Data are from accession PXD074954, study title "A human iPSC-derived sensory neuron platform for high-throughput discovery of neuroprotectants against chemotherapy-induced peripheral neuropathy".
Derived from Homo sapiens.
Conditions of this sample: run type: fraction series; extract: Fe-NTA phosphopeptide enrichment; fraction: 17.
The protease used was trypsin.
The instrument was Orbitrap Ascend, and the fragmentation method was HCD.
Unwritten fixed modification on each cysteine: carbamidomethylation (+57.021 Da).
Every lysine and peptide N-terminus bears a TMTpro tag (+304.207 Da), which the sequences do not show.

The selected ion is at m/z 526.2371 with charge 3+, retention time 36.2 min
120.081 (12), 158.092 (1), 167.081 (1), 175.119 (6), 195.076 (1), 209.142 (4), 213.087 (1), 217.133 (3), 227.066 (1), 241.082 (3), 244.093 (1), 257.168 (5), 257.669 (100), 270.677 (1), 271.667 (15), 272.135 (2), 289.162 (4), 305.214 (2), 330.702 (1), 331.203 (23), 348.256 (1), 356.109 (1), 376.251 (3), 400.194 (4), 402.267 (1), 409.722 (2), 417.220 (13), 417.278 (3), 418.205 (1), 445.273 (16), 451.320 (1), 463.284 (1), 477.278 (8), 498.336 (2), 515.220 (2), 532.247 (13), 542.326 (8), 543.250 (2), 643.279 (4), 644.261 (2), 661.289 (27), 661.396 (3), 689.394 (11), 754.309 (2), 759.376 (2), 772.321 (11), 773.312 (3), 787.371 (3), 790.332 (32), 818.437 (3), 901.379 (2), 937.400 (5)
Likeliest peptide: AS(+79.97)PFEEDQNR
Est. probability: 99%
Mods: phosphorylation on S2
Chemical formula: C57[13C]7H99N16[15N]2O26P
Precursor error: +0.2 ppm
Explained intensity: 51%
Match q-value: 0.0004
Protein match: Pumilio homolog 2 (PUM2, Q8TB72)
Location: 135-144
Organism: Homo sapiens
Precursor neutral mass: 1575.689 Da
Order not shown by the fragments: none
Assignments:
120.081 12 F immonium
158.092 1 y_1-NH3
167.081 1 ?
175.119 6 y_1
195.076 1 ?
209.142 4 ?
213.087 1 ?
217.133 3 ?
227.066 1 ?
241.082 3 ?
244.093 1 int(DQ)
257.168 5 ?
257.669 100 ?
270.677 1 ?
271.667 15 ?
272.135 2 y_2-NH3
289.162 4 y_2
305.214 2 intact tag
330.702 1 ?
331.203 23 ?
348.256 1 a_1
356.109 1 ?
376.251 3 b_1
400.194 4 y_3-NH3
402.267 1 ?
409.722 2 ?
417.220 13 y_3
417.278 3 ?
418.205 1 ?
445.273 16 b_2-H3PO4
451.320 1 ?
463.284 1 ?
477.278 8 ?
498.336 2 ?
515.220 2 y_4-NH3
532.247 13 y_4
542.326 8 b_3-H3PO4
543.250 2 b_2
643.279 4 y_5-H2O
644.261 2 y_5-NH3
661.289 27 y_5
661.396 3 ?
689.394 11 b_4-H3PO4
754.309 2 ?
759.376 2 a_4
772.321 11 y_6-H2O
773.312 3 y_6-NH3
787.371 3 b_4
790.332 32 y_6
818.437 3 b_5-H3PO4
901.379 2 ?
937.400 5 y_7